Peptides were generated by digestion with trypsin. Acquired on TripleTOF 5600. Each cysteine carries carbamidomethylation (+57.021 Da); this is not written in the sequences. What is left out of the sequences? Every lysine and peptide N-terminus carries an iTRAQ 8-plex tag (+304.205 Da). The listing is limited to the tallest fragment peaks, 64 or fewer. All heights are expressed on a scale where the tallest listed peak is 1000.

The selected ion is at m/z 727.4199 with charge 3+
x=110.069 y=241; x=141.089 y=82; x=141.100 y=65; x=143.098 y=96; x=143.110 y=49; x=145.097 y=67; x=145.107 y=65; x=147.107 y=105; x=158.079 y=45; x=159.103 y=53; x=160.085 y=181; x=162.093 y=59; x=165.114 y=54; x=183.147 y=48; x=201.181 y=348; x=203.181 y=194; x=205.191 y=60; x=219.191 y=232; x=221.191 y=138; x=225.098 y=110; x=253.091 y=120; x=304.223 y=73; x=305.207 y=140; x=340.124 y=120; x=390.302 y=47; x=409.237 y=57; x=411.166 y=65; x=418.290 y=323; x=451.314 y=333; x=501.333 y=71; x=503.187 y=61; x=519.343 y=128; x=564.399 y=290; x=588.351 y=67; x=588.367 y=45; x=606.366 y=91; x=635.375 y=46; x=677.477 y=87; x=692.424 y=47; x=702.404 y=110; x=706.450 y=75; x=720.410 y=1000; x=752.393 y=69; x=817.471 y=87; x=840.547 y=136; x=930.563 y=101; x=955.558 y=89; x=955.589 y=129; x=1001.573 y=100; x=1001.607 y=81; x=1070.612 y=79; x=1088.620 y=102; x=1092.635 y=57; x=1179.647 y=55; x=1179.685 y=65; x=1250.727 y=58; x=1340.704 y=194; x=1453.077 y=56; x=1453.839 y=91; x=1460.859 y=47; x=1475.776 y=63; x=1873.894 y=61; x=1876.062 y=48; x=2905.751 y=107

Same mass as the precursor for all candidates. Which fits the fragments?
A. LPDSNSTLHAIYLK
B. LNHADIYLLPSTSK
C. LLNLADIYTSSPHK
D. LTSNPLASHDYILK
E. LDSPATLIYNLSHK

(D)
The number of matched b and y ions is 5 for A, 2 for B, 3 for C, 19 for D and 3 for E.

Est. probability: 99%
Identified fragments:
imm(H): 110.069
internal SH: 225.098
internal HD: 253.091
internal SHD: 340.124
a1: 390.302
b1: 418.290
y1: 451.314
b2-18: 501.333
internal SHDY: 503.187
b2: 519.343
y2: 564.399
b3-18: 588.367
b3: 606.366
y3: 677.477
a4: 692.424
b4-18: 702.404
b4: 720.410
b11^2: 752.393
b5: 817.471
y4: 840.547
b6: 930.563
y5: 955.589
b7: 1001.607
b8-18: 1070.612
b8: 1088.620
y6: 1092.635
y7: 1179.685
y8: 1250.727
b10: 1340.704
y10: 1460.859